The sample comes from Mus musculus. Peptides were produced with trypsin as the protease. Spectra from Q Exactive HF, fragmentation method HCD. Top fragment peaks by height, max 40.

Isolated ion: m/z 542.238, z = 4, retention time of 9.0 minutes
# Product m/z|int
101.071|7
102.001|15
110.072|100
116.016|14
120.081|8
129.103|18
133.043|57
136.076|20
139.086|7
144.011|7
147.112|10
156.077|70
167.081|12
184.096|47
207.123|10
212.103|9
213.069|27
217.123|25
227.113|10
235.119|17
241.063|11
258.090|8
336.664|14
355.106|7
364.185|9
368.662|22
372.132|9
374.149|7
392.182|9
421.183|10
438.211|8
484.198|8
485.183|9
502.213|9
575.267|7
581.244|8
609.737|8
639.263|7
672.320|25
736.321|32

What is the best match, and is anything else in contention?
C(cam)PNC(cam)GTHYK(succ)LVPHQM(ox)AH
ID confidence: firm

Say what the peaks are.
imm. H 110.072; y1 156.077; a1 133.043; y6 736.321; y6-CH4SO 672.320; y6^2 368.662; imm. Y 136.076; int(PH) 235.119; y6-CH4SO^2 336.664; int(PH-CO) 207.123; y2 227.113; int(PN) 212.103; int(YK(succ)) 392.182; y4 502.213; b3 372.132; y4-NH3 485.183; int(YK(succ)-CO) 364.185; y4-CH4SO 438.211; y4-H2O 484.198; b9^2 609.737; b2 258.090; y5-CH4SO 575.267; y5 639.263; b3-NH3 355.106; y3 374.149; imm. Q 101.071

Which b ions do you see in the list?
b2, b3 and b9.